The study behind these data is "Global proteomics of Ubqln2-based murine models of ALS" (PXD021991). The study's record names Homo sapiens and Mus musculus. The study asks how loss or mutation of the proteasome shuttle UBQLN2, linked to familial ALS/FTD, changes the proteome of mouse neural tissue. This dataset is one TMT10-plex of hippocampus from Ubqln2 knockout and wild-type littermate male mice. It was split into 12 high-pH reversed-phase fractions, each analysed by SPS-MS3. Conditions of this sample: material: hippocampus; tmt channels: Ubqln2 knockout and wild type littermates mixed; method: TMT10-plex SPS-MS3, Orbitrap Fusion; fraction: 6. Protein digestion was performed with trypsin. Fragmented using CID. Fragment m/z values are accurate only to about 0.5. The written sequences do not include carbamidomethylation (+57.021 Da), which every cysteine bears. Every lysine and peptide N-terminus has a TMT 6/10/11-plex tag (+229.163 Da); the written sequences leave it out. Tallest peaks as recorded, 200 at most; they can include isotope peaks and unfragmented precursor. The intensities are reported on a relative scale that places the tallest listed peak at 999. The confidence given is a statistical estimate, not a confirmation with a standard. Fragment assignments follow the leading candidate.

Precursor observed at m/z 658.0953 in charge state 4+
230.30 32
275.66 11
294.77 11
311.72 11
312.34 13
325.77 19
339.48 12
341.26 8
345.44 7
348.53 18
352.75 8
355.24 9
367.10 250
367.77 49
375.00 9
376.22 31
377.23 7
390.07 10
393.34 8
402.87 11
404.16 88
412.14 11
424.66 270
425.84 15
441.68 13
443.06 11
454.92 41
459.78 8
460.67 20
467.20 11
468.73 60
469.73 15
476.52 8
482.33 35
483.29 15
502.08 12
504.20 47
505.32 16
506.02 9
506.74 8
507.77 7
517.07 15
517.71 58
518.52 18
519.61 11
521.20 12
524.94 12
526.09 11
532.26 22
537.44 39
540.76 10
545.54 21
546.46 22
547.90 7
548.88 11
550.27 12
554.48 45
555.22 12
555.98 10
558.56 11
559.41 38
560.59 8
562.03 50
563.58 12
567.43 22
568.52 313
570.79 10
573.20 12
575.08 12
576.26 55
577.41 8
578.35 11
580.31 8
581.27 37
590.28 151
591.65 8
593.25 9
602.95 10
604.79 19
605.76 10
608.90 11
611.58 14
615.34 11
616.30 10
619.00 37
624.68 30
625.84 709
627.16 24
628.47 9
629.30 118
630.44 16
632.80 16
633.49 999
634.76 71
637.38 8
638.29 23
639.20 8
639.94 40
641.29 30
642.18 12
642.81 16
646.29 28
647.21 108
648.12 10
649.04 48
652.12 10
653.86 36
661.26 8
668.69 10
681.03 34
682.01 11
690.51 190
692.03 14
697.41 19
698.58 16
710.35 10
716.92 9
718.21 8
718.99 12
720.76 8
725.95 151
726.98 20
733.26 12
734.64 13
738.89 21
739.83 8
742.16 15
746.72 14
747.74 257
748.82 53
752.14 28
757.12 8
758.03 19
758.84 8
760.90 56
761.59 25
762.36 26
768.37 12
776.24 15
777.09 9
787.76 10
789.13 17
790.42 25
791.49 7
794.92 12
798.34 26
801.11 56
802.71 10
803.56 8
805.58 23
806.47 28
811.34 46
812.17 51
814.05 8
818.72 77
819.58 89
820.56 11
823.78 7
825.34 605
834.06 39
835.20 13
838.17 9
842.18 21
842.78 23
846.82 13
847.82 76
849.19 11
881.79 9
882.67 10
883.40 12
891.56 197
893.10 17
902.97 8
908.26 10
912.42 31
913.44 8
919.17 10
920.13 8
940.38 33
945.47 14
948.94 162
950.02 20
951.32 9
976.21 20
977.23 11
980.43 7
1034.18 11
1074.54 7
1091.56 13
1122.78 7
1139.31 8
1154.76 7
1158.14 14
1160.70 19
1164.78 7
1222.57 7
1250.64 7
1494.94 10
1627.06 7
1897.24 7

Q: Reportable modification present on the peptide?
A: Modifications to report: none.

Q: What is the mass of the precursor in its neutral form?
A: Multiplying (m/z − 1.00728) by 4 gives a neutral mass of 2628.352 Da.

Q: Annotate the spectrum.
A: 376.22 y1 +K, 367.10 y2²⁺ +K, 424.66 y3²⁺ +D, 482.33 y4²⁺ +D, 568.52 y6²⁺ +TA, 725.95 y9²⁺ +AED, 761.59 y10²⁺ +A, 812.17 y11²⁺ +T, 404.16 b4²⁺, 468.73 b5²⁺ +E, 590.28 b8²⁺ +ATA, 625.84 b9²⁺ +A, 747.74 b11²⁺ +ED, 798.34 b12²⁺ +T, 834.06 b13²⁺ +A, 891.56 b14²⁺ +D, 948.94 b15²⁺ +D, 532.26 b2-NH3, 790.42 b4-NH3, 581.27 b8-H2O²⁺, 738.89 b11-H2O²⁺, 690.51 b10²⁺ or y8²⁺, 825.34 b13-H2O²⁺ or b13-NH3²⁺, 653.86 p-H2O⁴⁺, 377.23 y1 iso1, 791.49 b4-NH3 iso1

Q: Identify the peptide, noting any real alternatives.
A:
#1 YREEEATAAEDTADDKK: 99%